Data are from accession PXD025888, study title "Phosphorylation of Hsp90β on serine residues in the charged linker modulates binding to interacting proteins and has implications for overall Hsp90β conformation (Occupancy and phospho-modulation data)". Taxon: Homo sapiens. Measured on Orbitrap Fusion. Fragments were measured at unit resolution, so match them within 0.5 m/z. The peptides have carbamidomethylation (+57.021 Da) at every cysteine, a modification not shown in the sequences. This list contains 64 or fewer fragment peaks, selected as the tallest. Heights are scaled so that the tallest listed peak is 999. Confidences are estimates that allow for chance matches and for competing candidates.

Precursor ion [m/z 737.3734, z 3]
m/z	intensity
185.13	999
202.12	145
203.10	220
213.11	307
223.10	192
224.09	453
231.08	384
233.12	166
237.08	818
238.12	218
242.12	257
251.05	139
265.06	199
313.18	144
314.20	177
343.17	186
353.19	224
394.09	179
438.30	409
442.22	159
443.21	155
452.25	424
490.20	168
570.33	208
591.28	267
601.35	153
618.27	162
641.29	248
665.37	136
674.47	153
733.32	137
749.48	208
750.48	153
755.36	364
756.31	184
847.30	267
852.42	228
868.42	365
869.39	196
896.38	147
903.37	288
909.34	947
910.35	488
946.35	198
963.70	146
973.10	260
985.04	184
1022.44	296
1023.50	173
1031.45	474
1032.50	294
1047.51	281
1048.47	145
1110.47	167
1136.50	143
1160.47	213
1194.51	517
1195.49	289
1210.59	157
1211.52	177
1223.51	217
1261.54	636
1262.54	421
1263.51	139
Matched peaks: y2 (242.12) | y3 (343.17) | y4 (490.20) | y5 (618.27) | y6 (733.32) | y7 (847.30) | y8 (946.35) | y9 (1047.51) | y10 (1194.51) | b2 (224.09) | b3 (353.19) | b8 (903.37) | b8++ (452.25) | b17++ or y17-H2O++ (985.04) | y9 isotope (1048.47) | y10 isotope (1195.49)
Hits:
#1 SK[Label:13C(6)15N(2)]EIENGHIFTVNDQFTSK[Label:13C(6)15N(2)] (prob. 99%)
Monoisotopic mass: 2209.0986 Da
Error: -0.1 ppm
From protein: Cullin-3 (CUL3, Q13618)
Position in protein: 650-668
Taxon: Homo sapiens
Precursor neutral mass: 2209.098 Da